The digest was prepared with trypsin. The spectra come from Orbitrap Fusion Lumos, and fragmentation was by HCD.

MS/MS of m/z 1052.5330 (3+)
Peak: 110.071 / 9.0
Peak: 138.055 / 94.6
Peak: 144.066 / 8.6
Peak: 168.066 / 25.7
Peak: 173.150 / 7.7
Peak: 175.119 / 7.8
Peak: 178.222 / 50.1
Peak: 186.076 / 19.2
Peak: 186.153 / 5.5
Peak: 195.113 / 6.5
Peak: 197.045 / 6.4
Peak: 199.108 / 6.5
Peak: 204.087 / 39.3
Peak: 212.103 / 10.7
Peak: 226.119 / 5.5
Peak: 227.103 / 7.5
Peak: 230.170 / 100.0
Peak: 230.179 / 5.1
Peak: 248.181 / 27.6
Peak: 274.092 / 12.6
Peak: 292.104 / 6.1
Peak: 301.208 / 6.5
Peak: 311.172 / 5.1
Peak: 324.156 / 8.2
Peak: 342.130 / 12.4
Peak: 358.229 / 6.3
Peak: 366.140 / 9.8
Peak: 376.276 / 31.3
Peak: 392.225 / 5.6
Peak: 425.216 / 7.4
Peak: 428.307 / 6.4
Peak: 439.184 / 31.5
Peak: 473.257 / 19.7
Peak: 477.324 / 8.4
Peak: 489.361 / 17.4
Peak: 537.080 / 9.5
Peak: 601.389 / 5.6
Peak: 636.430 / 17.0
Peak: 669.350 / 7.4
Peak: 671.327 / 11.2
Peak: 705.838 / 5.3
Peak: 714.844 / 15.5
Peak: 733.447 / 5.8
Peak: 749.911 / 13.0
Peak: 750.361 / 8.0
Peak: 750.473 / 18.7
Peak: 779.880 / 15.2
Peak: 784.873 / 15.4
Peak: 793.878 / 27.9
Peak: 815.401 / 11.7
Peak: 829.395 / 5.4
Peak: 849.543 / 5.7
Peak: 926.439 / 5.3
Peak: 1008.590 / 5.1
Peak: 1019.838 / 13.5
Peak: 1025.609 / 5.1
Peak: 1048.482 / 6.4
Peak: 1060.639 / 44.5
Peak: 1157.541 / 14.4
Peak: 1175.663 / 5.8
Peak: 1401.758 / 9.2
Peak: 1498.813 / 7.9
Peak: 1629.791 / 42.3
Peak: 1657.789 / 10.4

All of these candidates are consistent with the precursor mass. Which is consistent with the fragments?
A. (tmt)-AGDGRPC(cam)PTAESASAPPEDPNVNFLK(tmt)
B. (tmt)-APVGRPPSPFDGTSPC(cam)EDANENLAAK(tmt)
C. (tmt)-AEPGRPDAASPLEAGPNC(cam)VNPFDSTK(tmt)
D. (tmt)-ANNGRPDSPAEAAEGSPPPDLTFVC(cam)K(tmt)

A: (tmt)-AGDGRPC(cam)PTAESASAPPEDPNVNFLK(tmt).

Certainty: 99%
Identified fragments:
376.276  y1+
489.361  y2+
636.430  y3+
750.473  y4+
849.543  y5+
1060.639  y7+
1175.663  y8+
1401.758  y10+
1498.813  y11+
749.911  y11++
301.208  b1+
358.229  b2+
473.257  b3+
392.225  b6++
671.327  b11++
714.844  b12++
750.361  b13++
793.878  b14++
1657.789  b15+
829.395  b15++
1048.482  b19++
733.447  y4-NH3+
669.350  b5-NH3+
705.838  b12-H2O++
784.873  b14-H2O++
1629.791  a15+
311.172  internal PNV
324.156  internal PPE
342.130  internal PED
425.216  internal PNVN
439.184  internal PPED
230.170  intact tag